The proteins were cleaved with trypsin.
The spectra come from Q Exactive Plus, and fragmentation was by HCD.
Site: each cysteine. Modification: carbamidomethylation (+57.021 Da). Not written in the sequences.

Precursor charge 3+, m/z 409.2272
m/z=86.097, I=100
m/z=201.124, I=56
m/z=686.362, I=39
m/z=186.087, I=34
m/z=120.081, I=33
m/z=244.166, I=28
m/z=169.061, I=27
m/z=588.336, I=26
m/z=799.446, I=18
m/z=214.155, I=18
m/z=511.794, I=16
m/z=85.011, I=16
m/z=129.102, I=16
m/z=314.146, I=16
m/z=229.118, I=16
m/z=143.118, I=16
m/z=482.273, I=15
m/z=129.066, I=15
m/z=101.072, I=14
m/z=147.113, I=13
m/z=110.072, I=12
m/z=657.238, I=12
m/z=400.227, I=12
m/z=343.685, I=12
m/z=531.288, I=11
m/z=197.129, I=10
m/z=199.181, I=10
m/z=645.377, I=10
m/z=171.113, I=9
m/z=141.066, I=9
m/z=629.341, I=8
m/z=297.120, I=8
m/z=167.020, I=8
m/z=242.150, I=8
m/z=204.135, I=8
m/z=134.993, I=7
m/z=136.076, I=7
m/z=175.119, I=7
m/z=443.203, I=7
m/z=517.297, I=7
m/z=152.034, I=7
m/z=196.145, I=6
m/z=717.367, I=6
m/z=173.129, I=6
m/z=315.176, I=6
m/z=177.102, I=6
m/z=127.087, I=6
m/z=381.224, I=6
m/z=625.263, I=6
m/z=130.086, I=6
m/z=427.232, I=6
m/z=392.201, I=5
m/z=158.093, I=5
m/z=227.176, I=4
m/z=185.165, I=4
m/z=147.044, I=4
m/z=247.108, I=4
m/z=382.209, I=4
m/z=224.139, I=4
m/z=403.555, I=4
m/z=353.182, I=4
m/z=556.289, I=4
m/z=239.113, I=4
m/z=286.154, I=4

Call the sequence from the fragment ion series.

The neutral mass is 1224.660 Da for the 3+ precursor at m/z 409.2272.

Beginning at water plus a proton (19.018), read the y ions from the C-terminus:
y1 147.113: +128.095 = K
y2 244.166: +97.053 = P
y3 381.224: +137.058 = H
y4 482.273: +101.049 = T
y5 629.341: +147.068 = F
y6 686.362: +57.021 = G
y7 799.446: +113.084 = L/I
Gap from the last y ion to MH+: 426.22 = an unread stretch

The b series goes from the N-terminus, and its starting value is a proton (1.007):
b2 186.087: +185.080 = perhaps A + N, or G + Q (order unknown)
b3 314.146: +128.059 = Q
b4 427.232: +113.086 = L/I

The steps fix <185.080>QLLGFTHPK, where a mass stands for residues that they leave open. L = Leu or Ile.

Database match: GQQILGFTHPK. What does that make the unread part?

- GQ: calculated 185.080, observed 185.080
The peptide's calculated mass is 1224.662 Da.

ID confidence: confident, 99%
Ion assignments:
86.097 Imm-L/I
101.072 Imm-Q
110.072 Imm-H
120.081 Imm-F
129.102 y1-H2O
130.086 y1-NH3
143.118 int. LG-CO
147.113 y1
158.093 a2
169.061 b2-NH3
171.113 int. LG
186.087 b2
199.181 int. IL-CO
214.155 int. QI-CO
227.176 int. IL
239.113 int. TH
242.150 int. QI
244.166 y2
286.154 a3
297.120 b3-NH3
314.146 b3
315.176 y5 2+
343.685 y6 2+
381.224 y3
400.227 y7 2+
403.555 precursor-NH3 3+
427.232 b4
443.203 int. GFTH
482.273 y4
511.794 y9-H2O 2+
629.341 y5
686.362 y6
799.446 y7